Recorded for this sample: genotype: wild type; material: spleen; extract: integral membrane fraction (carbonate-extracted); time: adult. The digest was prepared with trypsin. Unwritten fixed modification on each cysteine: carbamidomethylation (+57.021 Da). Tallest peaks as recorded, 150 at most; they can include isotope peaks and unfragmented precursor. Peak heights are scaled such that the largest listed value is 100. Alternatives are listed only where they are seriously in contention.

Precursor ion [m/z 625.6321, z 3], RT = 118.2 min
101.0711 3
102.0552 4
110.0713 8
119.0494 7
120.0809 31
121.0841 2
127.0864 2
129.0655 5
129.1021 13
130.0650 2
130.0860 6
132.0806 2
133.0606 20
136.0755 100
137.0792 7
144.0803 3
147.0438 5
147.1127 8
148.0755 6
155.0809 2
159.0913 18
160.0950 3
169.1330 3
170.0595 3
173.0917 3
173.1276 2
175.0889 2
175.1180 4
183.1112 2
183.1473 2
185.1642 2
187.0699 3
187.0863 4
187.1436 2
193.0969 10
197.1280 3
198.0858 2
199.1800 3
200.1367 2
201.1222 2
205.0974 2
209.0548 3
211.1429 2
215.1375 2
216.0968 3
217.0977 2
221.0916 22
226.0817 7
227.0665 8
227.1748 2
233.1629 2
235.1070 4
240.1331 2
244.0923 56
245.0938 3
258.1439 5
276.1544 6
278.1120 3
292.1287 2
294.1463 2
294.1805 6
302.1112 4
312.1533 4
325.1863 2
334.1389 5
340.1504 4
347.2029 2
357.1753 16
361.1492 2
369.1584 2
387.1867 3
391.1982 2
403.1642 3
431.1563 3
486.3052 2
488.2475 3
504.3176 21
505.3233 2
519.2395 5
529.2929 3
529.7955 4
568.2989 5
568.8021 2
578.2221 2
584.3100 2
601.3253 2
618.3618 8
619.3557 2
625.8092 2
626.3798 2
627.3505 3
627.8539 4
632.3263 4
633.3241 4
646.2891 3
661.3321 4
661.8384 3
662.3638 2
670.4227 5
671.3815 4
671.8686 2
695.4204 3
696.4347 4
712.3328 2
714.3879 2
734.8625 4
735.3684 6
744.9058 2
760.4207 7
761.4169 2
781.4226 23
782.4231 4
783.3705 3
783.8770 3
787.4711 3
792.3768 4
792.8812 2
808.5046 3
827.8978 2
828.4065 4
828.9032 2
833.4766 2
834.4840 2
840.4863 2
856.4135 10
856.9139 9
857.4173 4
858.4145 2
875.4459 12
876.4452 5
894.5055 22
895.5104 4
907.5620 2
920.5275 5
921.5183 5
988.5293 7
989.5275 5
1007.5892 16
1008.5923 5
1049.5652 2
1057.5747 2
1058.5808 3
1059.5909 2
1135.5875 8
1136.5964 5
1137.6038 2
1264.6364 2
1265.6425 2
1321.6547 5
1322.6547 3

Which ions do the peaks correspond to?
Imm-Y = 136.08, int(GAS(fo)) = 244.09, Imm-F = 120.08, b_2 = 221.09, int(LNE) = 357.18, y_1-18 = 129.10, y_7 = 875.45, y_15^2+ = 856.41, a_2 = 193.10, y_15^2+ isotope = 856.91, y_1 = 147.11, y_9 = 1135.59, Imm-Y isotope = 137.08, y_8 = 988.53, int(GAS(fo)-18) = 226.08, y_6 = 760.42, y_1-17 = 130.09, y_2 = 276.15, y_12^2+ isotope = 735.37, y_8 isotope = 989.53, int(AS(fo)F) = 334.14, y_4 = 519.24, y_11 = 1321.65, y_2-18 = 258.14, y_9^2+ = 568.30, y_9 isotope = 1136.60, y_7 isotope = 876.45, y_12^2+ = 734.86, y_15^2+ 2nd isotope = 857.42, y_13^2+ = 792.38, y_5 = 632.33, Imm-E = 102.06, y_11^2+ = 661.33, y_14^2+ isotope = 828.41, y_11^2+ isotope = 661.84, int(GAS(fo)) isotope = 245.09, y_11 isotope = 1322.65, y_13-18^2+ isotope = 783.88, y_13-18^2+ = 783.37, y_3-18 = 387.19, y_14^2+ = 827.90, y_13^2+ isotope = 792.88, Imm-F isotope = 121.08, b_3 = 292.13, y_9 2nd isotope = 1137.60, y_14^2+ 2nd isotope = 828.90, y_9^2+ isotope = 568.80, y_10 isotope = 1265.64, y_10 = 1264.64

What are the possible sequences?
YGAS(fo)FGEFIDKLNEEK (0.90)

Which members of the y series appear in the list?
y1, y2, y4, y5, y6, y7, y8, y9, y10, y11, y12, y13, y14 and y15.

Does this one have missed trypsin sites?
It contains 1, located after K11.

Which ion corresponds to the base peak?
m/z: 136.0755 | Ion: Imm-Y | Description: the immonium ion of tyrosine